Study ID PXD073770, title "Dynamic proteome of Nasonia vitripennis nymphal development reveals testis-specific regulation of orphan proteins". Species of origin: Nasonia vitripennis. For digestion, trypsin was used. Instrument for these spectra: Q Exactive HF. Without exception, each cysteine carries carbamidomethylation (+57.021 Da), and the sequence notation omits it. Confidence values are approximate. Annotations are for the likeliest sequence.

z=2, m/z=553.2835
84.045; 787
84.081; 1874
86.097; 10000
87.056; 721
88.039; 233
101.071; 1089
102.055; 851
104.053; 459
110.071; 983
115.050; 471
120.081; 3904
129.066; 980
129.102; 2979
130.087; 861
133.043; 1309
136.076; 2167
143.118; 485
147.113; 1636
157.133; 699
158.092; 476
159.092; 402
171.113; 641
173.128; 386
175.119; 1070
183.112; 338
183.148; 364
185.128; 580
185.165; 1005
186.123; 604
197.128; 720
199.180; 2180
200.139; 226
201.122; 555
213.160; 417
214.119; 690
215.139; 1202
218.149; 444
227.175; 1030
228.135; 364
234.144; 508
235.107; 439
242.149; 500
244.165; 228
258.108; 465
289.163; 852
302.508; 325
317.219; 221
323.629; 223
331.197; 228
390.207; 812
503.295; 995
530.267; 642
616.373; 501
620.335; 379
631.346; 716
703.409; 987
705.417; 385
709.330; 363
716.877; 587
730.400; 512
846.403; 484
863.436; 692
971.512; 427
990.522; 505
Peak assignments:
84.045  E-H2O immonium
86.097  L/I immonium
87.056  N immonium
102.055  a1
133.043  C(cam) immonium
158.092  y1-NH3
175.119  y1
215.139  a2
289.163  y2
390.207  y3
503.295  y4
616.373  y5
703.409  y6
846.403  y7-NH3
863.436  y7
Best candidate: ELCSLLTNR - 90%
Calculated monoisotopic mass: 1104.5597 Da
Error: -6.6 ppm
Explained intensity: 37%
Cleavages seen: 7 of 8
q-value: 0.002
Residues the ladder does not order: E1-L2